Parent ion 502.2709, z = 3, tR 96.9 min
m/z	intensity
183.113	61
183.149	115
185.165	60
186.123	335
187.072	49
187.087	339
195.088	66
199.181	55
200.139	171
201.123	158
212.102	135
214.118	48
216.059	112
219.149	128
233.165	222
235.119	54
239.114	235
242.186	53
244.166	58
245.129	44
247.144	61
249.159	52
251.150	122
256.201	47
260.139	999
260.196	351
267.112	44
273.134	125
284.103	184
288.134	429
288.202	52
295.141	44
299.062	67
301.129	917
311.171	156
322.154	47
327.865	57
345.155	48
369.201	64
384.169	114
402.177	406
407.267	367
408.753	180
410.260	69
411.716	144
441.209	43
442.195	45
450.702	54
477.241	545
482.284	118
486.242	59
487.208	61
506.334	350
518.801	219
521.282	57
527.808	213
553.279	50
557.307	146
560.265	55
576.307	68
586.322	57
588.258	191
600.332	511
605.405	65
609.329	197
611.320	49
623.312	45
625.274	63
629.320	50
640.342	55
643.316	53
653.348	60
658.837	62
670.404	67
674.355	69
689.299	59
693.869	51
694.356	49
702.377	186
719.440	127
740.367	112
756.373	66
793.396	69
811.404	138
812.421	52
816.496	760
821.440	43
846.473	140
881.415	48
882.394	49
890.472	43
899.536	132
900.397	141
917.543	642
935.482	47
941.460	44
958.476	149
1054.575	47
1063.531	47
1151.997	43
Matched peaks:
186.12  int NV-CO
212.10  int PN
214.12  int NV
219.15  int VF-CO
239.11  int HT
242.19  y2-H2O
247.14  int VF
260.14  a2
260.20  y2
273.13  int YH-CO
288.13  b2
301.13  int YH
311.17  int PNV
345.16  b5²⁺
384.17  int YHT-H2O
402.18  int YHT
407.27  y3
408.75  y7²⁺
442.20  b7-NH3²⁺
450.70  b7²⁺
487.21  int WYH
506.33  y4
518.80  y9-H2O²⁺
527.81  y9²⁺
557.31  int PNVVF
560.27  a4
588.26  b4
600.33  y10-H2O²⁺
605.41  y5
609.33  y10²⁺
623.31  b10²⁺
689.30  b5
693.87  y11-NH3²⁺
702.38  y11²⁺
719.44  y6
816.50  y7
882.39  b7-H2O
899.54  y8-H2O
900.40  b7
917.54  y8
Sequence: TWYHTPNVVFIK (prob. 99%)
Chemical formula: C74H105N17O17
Matched intensity: 64%
Protein: Pre-mRNA-processing-splicing factor 8 (PRPF8, Q6P2Q9)
Position in protein: 330-341

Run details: The sample was obtained from Homo sapiens. Experimental condition: run type: fraction series; material: cell lysate tryptic digest; method: 2D SCX-RP UHPLC-MS/MS, long gradients; fraction: SCX 500 mM salt step. Fragmentation = HCD.